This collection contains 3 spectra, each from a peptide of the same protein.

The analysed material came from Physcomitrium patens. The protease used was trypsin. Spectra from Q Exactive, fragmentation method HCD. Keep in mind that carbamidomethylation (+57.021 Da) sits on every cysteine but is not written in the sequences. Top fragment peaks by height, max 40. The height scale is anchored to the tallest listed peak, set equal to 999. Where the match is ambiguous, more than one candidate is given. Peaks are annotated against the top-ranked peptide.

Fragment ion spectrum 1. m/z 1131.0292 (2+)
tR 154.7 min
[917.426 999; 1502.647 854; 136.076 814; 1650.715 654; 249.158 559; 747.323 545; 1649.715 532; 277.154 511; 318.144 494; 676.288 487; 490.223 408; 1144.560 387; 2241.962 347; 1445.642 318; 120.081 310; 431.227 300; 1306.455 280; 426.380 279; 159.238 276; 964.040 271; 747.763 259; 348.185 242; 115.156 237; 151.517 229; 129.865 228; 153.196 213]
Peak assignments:
120.081 immonium F
136.076 immonium Y
249.158 a2
277.154 b2
348.185 b3
431.227 b4-18
490.223 y4
676.288 y6
747.323 y7
917.426 y9
1144.560 y11
1445.642 y14
1502.647 y15
1649.715 y16
1650.715 y16 13C
Plausible peptides: {"LYATYFGGDENLGLAADDEAR": "90%"}

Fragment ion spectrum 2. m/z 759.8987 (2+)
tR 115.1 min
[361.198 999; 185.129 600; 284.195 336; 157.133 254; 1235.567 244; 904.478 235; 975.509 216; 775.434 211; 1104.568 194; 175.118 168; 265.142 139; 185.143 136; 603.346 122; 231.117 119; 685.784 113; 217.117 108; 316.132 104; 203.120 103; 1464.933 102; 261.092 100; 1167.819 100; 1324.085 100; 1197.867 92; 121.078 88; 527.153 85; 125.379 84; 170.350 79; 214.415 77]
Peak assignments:
157.133 a2
185.129 b2
203.120 VM-28 internal
231.117 VM internal
261.092 ME internal
284.195 b3
603.346 y5
775.434 y7
904.478 y8
975.509 y9
1104.568 y10
Plausible peptides: {"ALVMEAEATSQLQK": "99%"}

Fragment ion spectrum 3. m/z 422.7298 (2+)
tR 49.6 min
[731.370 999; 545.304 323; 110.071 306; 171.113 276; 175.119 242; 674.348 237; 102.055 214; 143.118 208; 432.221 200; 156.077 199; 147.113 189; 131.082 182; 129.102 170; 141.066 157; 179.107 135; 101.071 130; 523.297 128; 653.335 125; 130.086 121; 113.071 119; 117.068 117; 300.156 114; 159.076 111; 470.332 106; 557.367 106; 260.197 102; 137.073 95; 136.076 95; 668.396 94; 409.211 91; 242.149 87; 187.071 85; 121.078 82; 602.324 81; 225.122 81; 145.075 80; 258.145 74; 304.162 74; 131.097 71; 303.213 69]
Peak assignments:
101.071 immonium Q
102.055 immonium E
143.118 a2
159.076 GE-28 internal
171.113 b2
175.119 y1
187.071 GE internal
242.149 LQ internal
300.156 b3
304.162 y2
432.221 y3
545.304 y4
674.348 y5
731.370 y6
Plausible peptides: {"LGELQER": "99%"}

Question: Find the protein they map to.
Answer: Alanine--tRNA ligase (LOC112278428, A0A2K1IB12).

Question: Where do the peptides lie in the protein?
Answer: LYATYFGGDENLGLAADDEAR (159-179), ALVMEAEATSQLQK (487-500), LGELQER (825-831).

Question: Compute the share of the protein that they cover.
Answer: Coverage by residue: 42 of 974 (4%).